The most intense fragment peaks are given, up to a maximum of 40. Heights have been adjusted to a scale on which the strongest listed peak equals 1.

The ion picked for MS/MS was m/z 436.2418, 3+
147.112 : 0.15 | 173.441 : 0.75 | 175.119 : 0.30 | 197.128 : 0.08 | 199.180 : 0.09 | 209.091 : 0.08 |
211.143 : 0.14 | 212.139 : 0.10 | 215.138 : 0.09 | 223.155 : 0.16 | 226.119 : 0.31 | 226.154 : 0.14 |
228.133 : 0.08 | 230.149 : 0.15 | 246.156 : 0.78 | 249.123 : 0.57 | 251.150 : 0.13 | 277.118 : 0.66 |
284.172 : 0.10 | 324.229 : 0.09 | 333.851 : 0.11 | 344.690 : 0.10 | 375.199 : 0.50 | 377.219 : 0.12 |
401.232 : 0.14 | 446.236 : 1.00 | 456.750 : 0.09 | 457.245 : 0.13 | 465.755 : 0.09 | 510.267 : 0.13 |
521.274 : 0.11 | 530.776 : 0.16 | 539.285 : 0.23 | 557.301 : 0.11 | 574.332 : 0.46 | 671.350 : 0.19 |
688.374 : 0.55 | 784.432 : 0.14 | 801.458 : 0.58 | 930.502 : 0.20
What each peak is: y1 +R (175.119), y2 +A (246.156), y3 +E (375.199), y4 +A (446.236), y5 +K (574.332), y6 +N (688.374), y6²⁺ (344.690), y7 +L (801.458), y7²⁺ (401.232), y8 +E (930.502), y8²⁺ (465.755), y9²⁺ +F (539.285), b2 +TK (230.149), b3 +F (377.219), y5-NH3 (557.301), y6-NH3 (671.350), y7-NH3 (784.432), y8-H2O²⁺ (456.750), y8-NH3²⁺ (457.245), y9-NH3²⁺ (530.776), b2-H2O (212.139), int. LN (228.133), int. FE-CO (249.123), int. FE (277.118)
Interpretation: TKFELNKAEAR (0.99)
Modifications: none
Elemental formula: C57H95N17O18
Precursor error: -0.4 ppm
Share of listed intensity explained: 74%
Bonds covered: 9 of 10
From protein: DNA gyrase subunit A (gyrA, Q18C90)
Location: 364-374
Observed mass: 1305.704 Da
Stretches of unproven order: T1-K2

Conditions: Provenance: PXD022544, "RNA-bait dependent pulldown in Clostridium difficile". Biological source: Clostridioides difficile 630. Experimental condition: strain: 630; material: cell lysate; extract: RNA-bait pull-down eluate (streptavidin beads). Protease for the digest: trypsin. Spectra were acquired by HCD fragmentation; the instrument was Orbitrap Fusion.